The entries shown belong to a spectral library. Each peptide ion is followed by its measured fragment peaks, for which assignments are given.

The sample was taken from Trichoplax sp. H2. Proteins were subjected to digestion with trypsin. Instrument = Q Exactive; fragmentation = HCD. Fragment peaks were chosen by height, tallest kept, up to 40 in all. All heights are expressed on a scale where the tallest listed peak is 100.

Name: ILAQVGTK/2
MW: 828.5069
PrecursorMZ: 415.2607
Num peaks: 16
69.071 3
84.082 1 imm K-NH3
86.093 2
86.097 100 imm L/I
96.756 6
147.113 1 y1
199.162 1
199.180 33 a2
200.103 4 int. AQ
227.175 10 b2
248.162 1 y2
305.181 5 y3
404.250 5 y4
515.283 1 y5-NH3
603.344 13 y6
716.432 3 y7
Assignment confidence: confident, 99%

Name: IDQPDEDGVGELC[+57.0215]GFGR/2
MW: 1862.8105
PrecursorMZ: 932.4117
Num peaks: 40
175.118 13 y1
183.113 4
201.123 14 a2
213.087 13 int. PD
229.118 30 b2
232.140 30 y2
244.092 16 int. DQ
245.076 4 int. DE
246.145 9
324.118 5 int. PDE-H2O
329.180 6 a3
340.153 4 b3-NH3
342.130 22 int. PDE
344.166 3
357.177 30 b3
379.207 5 y3
430.267 14
436.229 33 y4
457.156 21 int. PDED
567.229 3
585.247 10
596.259 30 y5
613.247 10 int. PDEDGV
709.345 33 y6
745.315 5 y14-H2O 2+
749.394 6
754.328 62 y14 2+
797.379 5
800.829 3
809.352 44 y15-H2O 2+
838.385 11 y7
868.457 6
895.407 100 y8
895.579 4
994.476 17 y9
1051.496 58 y10
1166.526 18 y11
1295.567 13 y12
1410.582 10 y13
1507.644 69 y14
Assignment confidence: confident, 99%